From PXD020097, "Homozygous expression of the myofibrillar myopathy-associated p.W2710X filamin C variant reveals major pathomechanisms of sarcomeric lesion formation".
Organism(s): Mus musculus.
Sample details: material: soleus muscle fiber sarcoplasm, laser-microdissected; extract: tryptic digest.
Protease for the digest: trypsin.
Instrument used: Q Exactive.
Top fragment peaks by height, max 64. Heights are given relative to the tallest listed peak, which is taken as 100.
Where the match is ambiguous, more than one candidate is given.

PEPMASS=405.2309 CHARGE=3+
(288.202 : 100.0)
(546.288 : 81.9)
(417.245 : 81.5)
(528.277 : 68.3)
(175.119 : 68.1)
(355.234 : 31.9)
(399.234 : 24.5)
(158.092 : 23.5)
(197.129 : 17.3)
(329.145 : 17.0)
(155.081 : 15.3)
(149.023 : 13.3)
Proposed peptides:
1. LLQAEIEELR - 50%
2. LLQAELEELR - 50%
Measured neutral mass: 1212.671 Da
Peak labels (first sequence):
158.092 y1-NH3
175.119 y1
288.202 y2
329.145 int. QAE
355.234 b3
399.234 y3-H2O
417.245 y3
528.277 y4-H2O
546.288 y4